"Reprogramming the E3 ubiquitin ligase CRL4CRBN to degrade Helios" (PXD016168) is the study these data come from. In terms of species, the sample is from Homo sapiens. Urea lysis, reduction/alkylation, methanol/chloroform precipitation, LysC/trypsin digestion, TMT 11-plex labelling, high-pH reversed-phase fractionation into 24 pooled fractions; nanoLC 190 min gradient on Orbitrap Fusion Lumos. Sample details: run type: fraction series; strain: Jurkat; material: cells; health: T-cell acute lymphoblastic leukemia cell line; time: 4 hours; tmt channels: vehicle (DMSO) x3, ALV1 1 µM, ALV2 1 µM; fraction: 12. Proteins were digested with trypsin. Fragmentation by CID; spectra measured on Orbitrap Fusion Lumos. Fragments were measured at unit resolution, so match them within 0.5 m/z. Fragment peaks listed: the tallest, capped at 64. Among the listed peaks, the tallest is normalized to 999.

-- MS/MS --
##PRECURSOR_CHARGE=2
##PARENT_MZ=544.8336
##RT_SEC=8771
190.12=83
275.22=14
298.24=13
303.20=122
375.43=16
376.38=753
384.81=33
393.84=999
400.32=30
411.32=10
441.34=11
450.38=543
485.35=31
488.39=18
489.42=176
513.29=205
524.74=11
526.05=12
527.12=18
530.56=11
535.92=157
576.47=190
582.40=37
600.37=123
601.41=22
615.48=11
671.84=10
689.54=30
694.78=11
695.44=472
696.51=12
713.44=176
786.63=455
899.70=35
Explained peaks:
y1 +K(tmt): 376.38
y2 +I: 489.42
y3 +S: 576.47
y4 +L: 689.54
y5 +P: 786.63
y5(2+): 393.84
y6 +L: 899.70
y6(2+): 450.38
b1 +(ac)-M(ox): 190.12
b2 +L: 303.20
b3 +P: 400.32
b4 +L: 513.29
b5 +S: 600.37
b6 +I: 713.44
y5-18(2+): 384.81
b5-18: 582.40
b6-18: 695.44
a2: 275.22
a4: 485.35
precursor-18(2+): 535.92
b5 13C: 601.41
b6-18 13C: 696.51
Peptide: (ac)-M(ox)LPLSIK(tmt) (0.99)
Modifications: acetylation on the N-terminus, oxidation on M1 and a TMT 6/10/11-plex tag on K7
Calculated monoisotopic mass: 1087.6514 Da
Precursor error: +1.1 ppm
Share of listed intensity explained: 97%
From protein: Zinc transporter 7 (SLC30A7, Q8NEW0)
Protein's organism: Homo sapiens
Order taken from the database: none